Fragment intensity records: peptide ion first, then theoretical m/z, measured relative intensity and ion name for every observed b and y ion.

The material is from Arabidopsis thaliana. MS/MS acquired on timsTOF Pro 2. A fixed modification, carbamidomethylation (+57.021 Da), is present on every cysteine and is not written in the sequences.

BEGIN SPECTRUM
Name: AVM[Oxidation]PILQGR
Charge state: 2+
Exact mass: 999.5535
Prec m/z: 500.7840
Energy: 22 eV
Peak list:
360.199  28 = y3; 473.283  94 = y4; 586.367  100 = y5; 683.420  73 = y6; 830.455  60 = y7
END SPECTRUM

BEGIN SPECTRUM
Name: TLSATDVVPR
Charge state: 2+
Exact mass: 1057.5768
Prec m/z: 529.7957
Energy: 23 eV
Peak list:
371.240  65 = y3; 373.208  68 = b4; 470.309  60 = y4; 585.336  55 = y5; 686.383  40 = y6;
688.351  43 = b7; 757.420  28 = y7; 844.452  100 = y8
END SPECTRUM

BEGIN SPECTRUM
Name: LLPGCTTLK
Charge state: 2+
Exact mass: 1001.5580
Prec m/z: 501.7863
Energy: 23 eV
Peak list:
260.197  55 = y2; 361.245  61 = y3; 462.292  34 = y4; 622.323  43 = y5; 679.344  76 = y6;
776.397  100 = y7; 856.460  42 = b8
END SPECTRUM

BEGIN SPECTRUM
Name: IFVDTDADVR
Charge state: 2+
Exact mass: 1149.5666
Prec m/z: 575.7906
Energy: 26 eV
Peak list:
261.160  36 = b2; 460.251  92 = y4; 575.278  63 = y5; 576.303  78 = b5; 676.326  72 = y6;
791.353  59 = y7; 890.421  100 = y8; 1037.490  42 = y9
END SPECTRUM

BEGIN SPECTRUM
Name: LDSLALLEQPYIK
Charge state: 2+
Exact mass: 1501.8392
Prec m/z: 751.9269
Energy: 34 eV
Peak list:
316.150  88 = b3; 429.234  28 = b4; 500.271  49 = b5; 520.313  47 = y4; 613.356  70 = b6;
648.372  49 = y5; 726.440  46 = b7; 777.414  100 = y6; 855.482  51 = b8; 890.498  87 = y7;
1003.582  66 = y8; 1074.619  41 = y9
END SPECTRUM

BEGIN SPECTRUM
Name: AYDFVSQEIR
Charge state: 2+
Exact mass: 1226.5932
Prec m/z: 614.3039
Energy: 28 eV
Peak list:
350.135  53 = b3; 497.203  39 = b4; 545.304  33 = y4; 596.271  76 = b5; 632.336  100 = y5;
731.405  24 = y6; 878.473  37 = y7; 993.500  55 = y8
END SPECTRUM